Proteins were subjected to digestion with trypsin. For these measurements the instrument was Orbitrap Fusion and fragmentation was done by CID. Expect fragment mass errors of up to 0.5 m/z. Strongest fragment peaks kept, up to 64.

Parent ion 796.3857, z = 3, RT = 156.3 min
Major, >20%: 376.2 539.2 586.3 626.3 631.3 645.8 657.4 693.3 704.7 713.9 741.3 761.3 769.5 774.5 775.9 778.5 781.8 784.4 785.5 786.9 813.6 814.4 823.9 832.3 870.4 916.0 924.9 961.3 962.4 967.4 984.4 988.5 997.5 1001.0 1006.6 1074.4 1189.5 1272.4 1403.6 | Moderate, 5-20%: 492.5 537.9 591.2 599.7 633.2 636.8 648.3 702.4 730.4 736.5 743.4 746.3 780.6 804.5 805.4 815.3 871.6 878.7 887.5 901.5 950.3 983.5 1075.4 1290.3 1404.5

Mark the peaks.
376.2 y1, 539.2 y2, 626.3 y3, 741.3 y4, 870.4 y5, 984.4 y6, 657.4 y9++, 713.9 y10++, 778.5 y11++, 814.4 y12++, 761.3 b7, 832.3 b8, 961.3 b9, 1074.4 b10, 537.9 b10++, 1189.5 b11, 645.8 b12++, 1403.6 b13, 702.4 b13++, 823.9 b15++, 924.9 b17++, 1006.6 b18++, 967.4 y6-NH3, 586.3 b11-H2O++, 1272.4 b12-H2O, 636.8 b12-H2O++, 693.3 b13-H2O++, 916.0 b17-H2O++, 997.5 b18-H2O++, 648.3 b6 or y9-H2O++, 871.6 y5 iso1, 962.4 b9 iso1, 1075.4 b10 iso1, 1404.5 b13 iso1

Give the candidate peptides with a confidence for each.
QAFDDAIAELDTLNEDSYK(tmt)
Confidence in the match: almost certain

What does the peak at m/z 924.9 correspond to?
The peak at m/z 924.9 is the ion b17++, which here means the first 17 residues (QAFDDAIAELDTLNEDS), charge 2+.

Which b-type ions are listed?
b7, b8, b9, b10, b11, b12, b13, b15, b17 and b18.

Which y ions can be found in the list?
y1, y2, y3, y4, y5, y6, y9, y10, y11 and y12.

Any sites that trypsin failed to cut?
None present.